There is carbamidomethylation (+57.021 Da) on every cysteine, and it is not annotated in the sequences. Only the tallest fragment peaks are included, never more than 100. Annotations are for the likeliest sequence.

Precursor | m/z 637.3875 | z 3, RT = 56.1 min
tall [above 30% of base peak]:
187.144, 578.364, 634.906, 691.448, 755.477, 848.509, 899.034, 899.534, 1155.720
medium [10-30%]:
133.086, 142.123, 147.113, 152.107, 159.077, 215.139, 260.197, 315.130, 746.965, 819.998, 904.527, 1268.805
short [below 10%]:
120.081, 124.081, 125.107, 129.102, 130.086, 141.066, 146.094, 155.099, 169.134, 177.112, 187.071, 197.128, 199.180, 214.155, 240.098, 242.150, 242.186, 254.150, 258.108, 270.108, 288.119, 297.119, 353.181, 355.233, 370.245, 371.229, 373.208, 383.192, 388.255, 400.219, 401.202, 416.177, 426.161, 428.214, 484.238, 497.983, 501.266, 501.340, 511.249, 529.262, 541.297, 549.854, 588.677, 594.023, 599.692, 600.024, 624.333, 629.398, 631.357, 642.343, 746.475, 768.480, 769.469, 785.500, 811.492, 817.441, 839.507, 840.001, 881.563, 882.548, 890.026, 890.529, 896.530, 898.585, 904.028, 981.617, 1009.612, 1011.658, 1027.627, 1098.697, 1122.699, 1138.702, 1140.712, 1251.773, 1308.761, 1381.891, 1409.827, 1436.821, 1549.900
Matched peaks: y(1)-H2O at 129.102; y(1)-NH3 at 130.086; int(TG-H2O) at 141.066; y(1) at 147.113; int(TG) at 159.077; int(GE) at 187.071; a(2) at 187.144; b(2)-H2O at 197.128; int(QL-CO) at 214.155; b(2) at 215.139; int(EQ-H2O) at 240.098; int(QL) at 242.150; y(2)-H2O at 242.186; b(3)-H2O at 254.150; int(EQ) at 258.108; y(2) at 260.197; int(TGE-H2O) at 270.108; int(TGE) at 288.119; int(GEQ-H2O) at 297.119; int(GEQ) at 315.130; int(QLL) at 355.233; y(3)-H2O at 370.245; y(3)-NH3 at 371.229; a(4) at 373.208; b(4)-H2O at 383.192; y(3) at 388.255; b(4) at 401.202; int(TGEQ) at 416.177; int(GEQL) at 428.214; a(5) at 501.266; y(4) at 501.340; b(5)-H2O at 511.249; b(5) at 529.262; y(9)^2 at 549.854; y(10)^2 at 578.364; y(16)^3 at 599.692; y(16)^3 M+1 at 600.024; b(6)-H2O at 624.333; y(5) at 629.398; y(11)^2 at 634.906; b(6) at 642.343; y(12)^2 at 691.448; y(13)-H2O^2 at 746.475; y(13)-NH3^2 at 746.965; y(13)^2 at 755.477; y(6) at 785.500; y(14)-NH3^2 at 811.492; y(14)^2 at 819.998; y(15)-H2O^2 at 839.507; y(15)-NH3^2 at 840.001; y(15)^2 at 848.509; y(7)-NH3 at 881.563; y(16)-H2O^2 at 890.026; y(16)-H2O^2 M+1 at 890.529; y(7) at 898.585; y(16)^2 at 899.034; y(16)^2 M+1 at 899.534; y(8) at 1011.658; y(9) at 1098.697; y(10)-NH3 at 1138.702; y(10) at 1155.720; y(11)-NH3 at 1251.773; y(11) at 1268.805; y(12) at 1381.891
Best candidate: LTGEQLLGSLLRQLQLK
How sure: 99%
Modifications: none | Calculated monoisotopic mass: 1909.1360 Da | Backbone bonds with an ion: 16 of 16 | Protein match: Left-right determination factor 1 (LEFTY1, O75610) | Species: Homo sapiens | Measured neutral mass: 1909.141 Da | Order taken from the database: none

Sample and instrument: The specimen is from Homo sapiens. Acquired with HCD fragmentation.